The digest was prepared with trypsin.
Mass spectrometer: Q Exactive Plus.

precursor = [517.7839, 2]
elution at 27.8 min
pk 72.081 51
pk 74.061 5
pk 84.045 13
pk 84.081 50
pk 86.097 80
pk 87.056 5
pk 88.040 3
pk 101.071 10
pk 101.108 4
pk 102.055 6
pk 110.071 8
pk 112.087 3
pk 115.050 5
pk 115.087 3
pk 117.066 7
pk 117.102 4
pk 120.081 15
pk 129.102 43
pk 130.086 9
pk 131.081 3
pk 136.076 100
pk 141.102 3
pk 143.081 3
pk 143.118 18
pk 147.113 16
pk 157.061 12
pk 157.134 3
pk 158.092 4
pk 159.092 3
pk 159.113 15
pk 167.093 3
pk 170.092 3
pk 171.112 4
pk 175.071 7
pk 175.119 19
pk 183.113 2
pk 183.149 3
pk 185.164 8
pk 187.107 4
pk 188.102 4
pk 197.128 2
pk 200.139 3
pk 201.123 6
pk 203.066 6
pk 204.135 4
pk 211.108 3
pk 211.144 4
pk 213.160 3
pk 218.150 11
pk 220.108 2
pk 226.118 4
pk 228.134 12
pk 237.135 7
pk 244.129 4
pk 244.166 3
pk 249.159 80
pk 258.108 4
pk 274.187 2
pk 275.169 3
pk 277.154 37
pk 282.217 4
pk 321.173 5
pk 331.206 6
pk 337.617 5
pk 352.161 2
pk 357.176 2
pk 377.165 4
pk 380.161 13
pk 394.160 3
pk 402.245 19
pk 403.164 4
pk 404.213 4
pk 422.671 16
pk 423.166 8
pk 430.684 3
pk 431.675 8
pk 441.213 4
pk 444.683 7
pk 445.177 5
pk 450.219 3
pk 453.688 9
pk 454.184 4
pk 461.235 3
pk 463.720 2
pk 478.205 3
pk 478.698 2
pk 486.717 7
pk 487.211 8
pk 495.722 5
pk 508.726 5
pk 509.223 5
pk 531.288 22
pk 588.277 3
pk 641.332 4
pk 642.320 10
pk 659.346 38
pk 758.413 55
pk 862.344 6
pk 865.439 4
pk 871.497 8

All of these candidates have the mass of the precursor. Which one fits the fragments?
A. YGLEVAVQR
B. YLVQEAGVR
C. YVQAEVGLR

B, that is, YLVQEAGVR.

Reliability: 99%
Identified fragments:
- 72.081: imm(V)
- 84.045: imm(E-H2O)
- 86.097: imm(L/I)
- 101.071: imm(Q)
- 102.055: imm(E)
- 112.087: imm(R-NH3)
- 136.076: imm(Y)
- 158.092: y1-NH3
- 175.119: y1
- 185.164: internal LV-CO
- 200.139: internal VQ-CO
- 213.160: internal LV
- 228.134: internal VQ
- 249.159: a2
- 258.108: internal QE
- 274.187: y2
- 277.154: b2
- 321.173: y6-H2O++
- 331.206: y3
- 357.176: internal VQE
- 402.245: y4
- 531.288: y5
- 641.332: y6-H2O
- 642.320: y6-NH3
- 659.346: y6
- 758.413: y7
- 871.497: y8